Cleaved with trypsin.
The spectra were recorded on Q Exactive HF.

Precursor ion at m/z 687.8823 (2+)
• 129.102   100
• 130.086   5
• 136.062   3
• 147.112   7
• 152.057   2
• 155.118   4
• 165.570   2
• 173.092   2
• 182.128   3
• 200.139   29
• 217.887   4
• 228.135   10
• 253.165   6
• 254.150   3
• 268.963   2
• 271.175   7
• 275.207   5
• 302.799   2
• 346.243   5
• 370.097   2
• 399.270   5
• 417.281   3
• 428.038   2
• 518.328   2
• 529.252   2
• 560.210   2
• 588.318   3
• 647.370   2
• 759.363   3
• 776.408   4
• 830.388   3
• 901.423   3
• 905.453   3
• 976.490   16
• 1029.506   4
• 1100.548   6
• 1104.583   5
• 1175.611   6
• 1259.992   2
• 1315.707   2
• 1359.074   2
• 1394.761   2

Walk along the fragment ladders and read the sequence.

Precursor m/z 687.8823 at 2+ works out to 1373.750 Da neutral mass.

y ladder (C-terminus first), start = water + proton (19.018):
y1 147.112: +128.094 = K
y2 275.207: +128.095 = K
y3 346.243: +71.036 = A
y4 417.281: +71.038 = A
y5 518.328: +101.047 = T
y6 647.370: +129.042 = E
y7 776.408: +129.038 = E
y8 905.453: +129.045 = E
y9 976.490: +71.037 = A
y10 1104.583: +128.093 = K
y11 1175.611: +71.028 = A
How far from the last y ion to MH+? 199.15 = perhaps A + K (order unknown)

The b series goes from the N-terminus, and its starting value is a proton (1.007):
b2 200.139: +199.132 = perhaps A + K (order unknown)
b3 271.175: +71.036 = A
b4 399.270: +128.095 = K
b 1100.548: +701.278 = a gap, left open
Step from the final b ion to the whole peptide (MH+ - H2O): 256.20 = a mass that would fit K + K

Reading, N- to C-terminus: [gap 199.132]AKAEEETAAKK (unresolved stretches are given as masses).

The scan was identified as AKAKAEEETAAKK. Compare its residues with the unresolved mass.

- AK: calculated 199.132, observed 199.132
Total: 1373.751 Da calculated, 1373.750 Da from the precursor.

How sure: 0.99
Labelled peaks: y1-H2O+ = 129.102, b2+ = 200.139, y9+ = 976.490, b3+ = 271.175, y1+ = 147.112, y11+ = 1175.611, b3-H2O+ = 253.165, b11+ = 1100.548, y1-NH3+ = 130.086, y2+ = 275.207, y3+ = 346.243, b4+ = 399.270, y10+ = 1104.583, y7+ = 776.408, y11++ = 588.318, y4+ = 417.281, b3-NH3+ = 254.150, y8+ = 905.453, b2-H2O+ = 182.128, int. TA = 173.092, y5+ = 518.328, y6+ = 647.370